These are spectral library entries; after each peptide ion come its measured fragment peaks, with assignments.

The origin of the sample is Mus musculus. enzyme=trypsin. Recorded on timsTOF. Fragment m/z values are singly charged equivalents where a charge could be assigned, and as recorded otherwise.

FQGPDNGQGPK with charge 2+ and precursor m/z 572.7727
84.045 8 imm Q-NH3
84.081 22 imm K-NH3
86.097 24
101.071 10 imm Q
102.055 5
110.072 13
120.081 100 imm F
129.102 44 y1-H2O
130.087 7 y1-NH3
136.076 11
143.118 15
147.113 13 y1
165.102 48
175.119 8
181.097 5
200.140 10
221.104 8
240.134 5
242.081 5
242.186 9
244.166 4 y2
259.108 15 b2-NH3
260.197 7
276.134 24 b2
301.187 11 y3
333.155 4 b3
486.267 7 y5
600.309 9 y6
758.334 5
761.346 6
790.392 4
812.389 20 y8
852.389 6 y9-NH3
869.411 76 y9
876.382 8
886.387 8
979.460 10 y10-H2O
980.441 7
1109.501 11
1127.564 7
Match probability: 99%